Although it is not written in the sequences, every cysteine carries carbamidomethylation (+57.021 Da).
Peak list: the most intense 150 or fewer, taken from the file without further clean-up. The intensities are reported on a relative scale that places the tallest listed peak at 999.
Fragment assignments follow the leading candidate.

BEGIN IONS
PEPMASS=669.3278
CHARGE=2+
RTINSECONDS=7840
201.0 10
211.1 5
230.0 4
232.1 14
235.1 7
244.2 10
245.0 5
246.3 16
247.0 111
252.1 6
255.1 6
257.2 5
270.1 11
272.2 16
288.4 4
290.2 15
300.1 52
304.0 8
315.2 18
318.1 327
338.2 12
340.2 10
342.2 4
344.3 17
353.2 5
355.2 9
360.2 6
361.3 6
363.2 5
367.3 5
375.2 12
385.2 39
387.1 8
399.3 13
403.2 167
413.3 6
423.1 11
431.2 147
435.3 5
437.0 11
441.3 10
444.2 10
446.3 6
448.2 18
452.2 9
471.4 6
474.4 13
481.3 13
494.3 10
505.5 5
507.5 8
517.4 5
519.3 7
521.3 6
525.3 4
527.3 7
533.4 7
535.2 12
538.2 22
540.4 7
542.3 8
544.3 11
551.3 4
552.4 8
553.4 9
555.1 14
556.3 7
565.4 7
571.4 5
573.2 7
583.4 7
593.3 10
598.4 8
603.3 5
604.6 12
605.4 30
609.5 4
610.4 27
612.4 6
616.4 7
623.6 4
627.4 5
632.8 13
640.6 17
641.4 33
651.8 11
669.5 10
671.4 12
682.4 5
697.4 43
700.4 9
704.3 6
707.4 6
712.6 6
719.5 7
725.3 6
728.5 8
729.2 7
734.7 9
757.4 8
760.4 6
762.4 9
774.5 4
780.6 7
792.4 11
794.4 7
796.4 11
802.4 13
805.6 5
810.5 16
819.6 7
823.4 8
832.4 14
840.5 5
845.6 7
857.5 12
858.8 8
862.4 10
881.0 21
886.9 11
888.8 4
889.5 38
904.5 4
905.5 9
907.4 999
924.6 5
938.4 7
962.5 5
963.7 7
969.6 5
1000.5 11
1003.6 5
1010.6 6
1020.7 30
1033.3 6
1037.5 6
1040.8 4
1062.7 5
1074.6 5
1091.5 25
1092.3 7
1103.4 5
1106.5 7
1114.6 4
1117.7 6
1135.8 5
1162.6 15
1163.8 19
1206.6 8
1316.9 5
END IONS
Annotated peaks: y4 610.4, y5 +S 697.4, y7 +PL 907.4, y8 +L 1020.7, y9 +A 1091.5, b2 +MD 247.0, b3 +A 318.1, b4 +L 431.2, b6 +PL 641.4, y7-H2O 889.5, b3-H2O 300.1, a4 403.2
Sequence: MDALPLSEE(me)YR (prob. 0.85)
Mods: methylation on E9
Monoisotopic mass: 1336.6333 Da
Mass error: +5.8 ppm
Matched intensity: 62%
Order not shown by the fragments: M1-D2, P5-L6, E8-R11

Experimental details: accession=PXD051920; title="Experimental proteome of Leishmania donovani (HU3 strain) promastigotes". Species of origin: Leishmania donovani. Experimental condition: strain: HU3; material: promastigote cells; time: mid-logarithmic growth phase; medium: RPMI with 10% fetal bovine serum and hemin. Protease: trypsin. Instrument | LTQ Orbitrap Velos. Low-resolution MS/MS; allow 0.5 m/z on fragment masses.